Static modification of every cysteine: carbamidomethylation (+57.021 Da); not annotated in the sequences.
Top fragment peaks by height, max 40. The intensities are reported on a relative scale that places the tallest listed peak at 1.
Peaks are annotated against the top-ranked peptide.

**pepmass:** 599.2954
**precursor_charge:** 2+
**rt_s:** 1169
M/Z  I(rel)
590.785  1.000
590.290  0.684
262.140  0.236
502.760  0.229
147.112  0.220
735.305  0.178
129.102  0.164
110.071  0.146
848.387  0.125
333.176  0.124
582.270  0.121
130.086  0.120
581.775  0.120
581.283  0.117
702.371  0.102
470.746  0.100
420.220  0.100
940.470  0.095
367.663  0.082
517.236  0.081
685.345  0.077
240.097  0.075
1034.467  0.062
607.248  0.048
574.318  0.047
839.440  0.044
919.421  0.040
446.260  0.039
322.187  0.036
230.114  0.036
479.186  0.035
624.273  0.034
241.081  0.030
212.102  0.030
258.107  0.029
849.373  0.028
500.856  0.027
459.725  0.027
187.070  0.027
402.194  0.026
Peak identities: 147.11 y1; 262.14 y2; 333.18 y3; 446.26 y4; 574.32 y5; 702.37 y6; 839.44 y7; 420.22 y7(2+); 940.47 y8; 470.75 y8(2+); 258.11 b2; 624.27 b5; 129.10 y1-H2O; 130.09 y1-NH3; 685.35 y6-NH3; 240.10 b2-H2O; 241.08 b2-NH3; 479.19 b4-NH3; 607.25 b5-NH3; 735.31 b6-NH3; 367.66 b6-H2O(2+); 848.39 b7-NH3; 919.42 b8-NH3; 459.73 b8-H2O(2+); 517.24 b9-H2O(2+); 230.11 a2; 590.29 prec-H2O(2+); 590.79 prec-NH3(2+); 187.07 int AD; 110.07 imm H
Top hit: QETHQQLADK [99%]
Calculated mass: 1196.5786 Da; Precursor mass error: -1.9 ppm; Bond coverage: 8 of 9; Observed mass: 1196.576 Da; Residues the ladder does not order: Q1-E2

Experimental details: Sample from Homo sapiens. Protein cleavage by trypsin. Which fragmentation method? HCD.